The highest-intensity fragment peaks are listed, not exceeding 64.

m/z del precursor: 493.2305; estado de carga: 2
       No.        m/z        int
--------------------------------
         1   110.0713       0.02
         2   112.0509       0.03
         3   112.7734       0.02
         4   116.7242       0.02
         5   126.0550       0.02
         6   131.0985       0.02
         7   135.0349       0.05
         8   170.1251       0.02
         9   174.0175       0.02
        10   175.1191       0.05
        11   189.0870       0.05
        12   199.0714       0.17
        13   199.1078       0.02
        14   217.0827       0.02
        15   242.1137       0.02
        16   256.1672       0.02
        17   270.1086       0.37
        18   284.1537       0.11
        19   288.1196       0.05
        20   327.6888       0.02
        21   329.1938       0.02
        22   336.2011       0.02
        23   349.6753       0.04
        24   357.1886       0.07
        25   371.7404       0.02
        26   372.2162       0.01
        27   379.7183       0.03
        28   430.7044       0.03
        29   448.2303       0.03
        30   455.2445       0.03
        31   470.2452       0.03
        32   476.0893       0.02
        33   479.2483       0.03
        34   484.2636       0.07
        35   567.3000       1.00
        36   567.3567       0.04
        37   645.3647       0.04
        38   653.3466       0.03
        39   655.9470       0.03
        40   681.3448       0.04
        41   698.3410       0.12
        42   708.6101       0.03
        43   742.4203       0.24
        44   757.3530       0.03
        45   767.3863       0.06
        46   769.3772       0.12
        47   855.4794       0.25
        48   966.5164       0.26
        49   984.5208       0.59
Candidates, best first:
  DTAMPAHSR, probability 99%
Formula: C39H64N14O14S | Calculated mass: 984.4447 Da | Explained intensity: 48% | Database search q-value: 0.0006 | Species: Homo sapiens | Stretches of unproven order: D1-T2, A6-S8
Annotated peaks:
- 110.0713: imm(H)
- 175.1191: y1
- 189.0870: a2
- 199.0714: b2-H2O
- 217.0827: b2
- 270.1086: b3-H2O
- 284.1537: y5(2+)
- 288.1196: b3
- 349.6753: y6(2+)
- 470.2452: y4
- 567.3000: y5
- 698.3410: y6
- 769.3772: y7

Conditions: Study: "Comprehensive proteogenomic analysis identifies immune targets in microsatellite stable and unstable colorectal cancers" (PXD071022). The material is from Homo sapiens. Digestion: none; peptides measured without protease treatment. Which instrument? Orbitrap Ascend.